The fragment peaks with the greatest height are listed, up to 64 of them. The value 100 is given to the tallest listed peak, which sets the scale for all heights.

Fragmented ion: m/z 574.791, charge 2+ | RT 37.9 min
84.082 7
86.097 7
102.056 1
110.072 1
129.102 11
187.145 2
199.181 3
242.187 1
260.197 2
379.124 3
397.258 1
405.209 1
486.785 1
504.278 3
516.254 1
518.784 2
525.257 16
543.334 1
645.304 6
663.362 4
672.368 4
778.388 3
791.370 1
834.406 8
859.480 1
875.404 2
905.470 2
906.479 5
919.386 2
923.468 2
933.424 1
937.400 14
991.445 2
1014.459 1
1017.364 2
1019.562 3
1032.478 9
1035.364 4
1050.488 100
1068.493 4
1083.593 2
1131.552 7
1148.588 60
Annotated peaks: 504.278 [y4] | 645.304 [b5] | 875.404 [b7 +TE] | 516.254 [b8^2 +R] | 1014.459 [b8-NH3] | 86.097 [immonium L/I] | 102.056 [immonium E]
Proposed peptide: REIMDTERV
Estimated probability: 0.90
Modifications: none
Molecular formula: C46H81N15O17S
Calculated monoisotopic mass: 1147.5656 Da
Measured neutral mass: 1147.567 Da

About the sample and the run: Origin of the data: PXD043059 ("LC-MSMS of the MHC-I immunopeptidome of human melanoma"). Source species: Homo sapiens. Recorded for this sample: extract: MHC class I immunoprecipitated peptides. These are peptides measured without any protease digest. What were the spectra measured on? orbitrap.